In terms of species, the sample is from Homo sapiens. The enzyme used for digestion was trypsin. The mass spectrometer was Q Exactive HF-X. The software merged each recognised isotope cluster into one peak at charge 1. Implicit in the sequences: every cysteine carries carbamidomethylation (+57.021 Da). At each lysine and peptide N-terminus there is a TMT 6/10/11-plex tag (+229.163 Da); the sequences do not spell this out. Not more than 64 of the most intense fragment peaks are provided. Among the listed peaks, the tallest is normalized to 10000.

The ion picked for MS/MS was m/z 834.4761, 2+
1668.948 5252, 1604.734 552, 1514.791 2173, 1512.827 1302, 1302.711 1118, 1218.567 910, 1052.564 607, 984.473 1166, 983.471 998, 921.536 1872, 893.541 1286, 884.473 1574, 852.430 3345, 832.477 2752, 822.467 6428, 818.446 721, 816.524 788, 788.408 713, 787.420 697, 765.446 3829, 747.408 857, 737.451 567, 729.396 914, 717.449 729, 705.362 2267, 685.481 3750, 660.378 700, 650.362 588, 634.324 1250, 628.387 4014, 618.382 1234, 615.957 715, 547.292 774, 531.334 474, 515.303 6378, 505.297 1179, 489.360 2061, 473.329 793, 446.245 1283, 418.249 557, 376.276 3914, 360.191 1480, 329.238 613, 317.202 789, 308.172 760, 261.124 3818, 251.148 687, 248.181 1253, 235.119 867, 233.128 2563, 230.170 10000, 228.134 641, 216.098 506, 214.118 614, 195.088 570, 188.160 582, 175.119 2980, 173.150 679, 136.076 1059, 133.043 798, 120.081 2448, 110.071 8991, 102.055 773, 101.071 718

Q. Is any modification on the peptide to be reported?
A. No, there is none to report.

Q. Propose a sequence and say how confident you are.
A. SETSAFMPVLK
Certainty: secure

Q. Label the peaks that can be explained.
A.
* 102.055 = immonium E
* 120.081 = immonium F
* 230.170 = whole tag
* 317.202 = b1
* 376.276 = y1
* 418.249 = a2
* 446.245 = b2
* 489.360 = y2
* 547.292 = b3
* 634.324 = b4
* 685.481 = y4
* 705.362 = b5
* 816.524 = y5
* 852.430 = b6
* 983.471 = b7
* 984.473 = b7 M+1

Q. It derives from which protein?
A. Protein transport protein Sec31A (SEC31A, O94979), residues 1199 to 1209.

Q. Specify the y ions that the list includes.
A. y1, y2, y4 and y5.

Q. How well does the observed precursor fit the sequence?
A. The computed m/z is 834.4758; the error is therefore +0.4 ppm.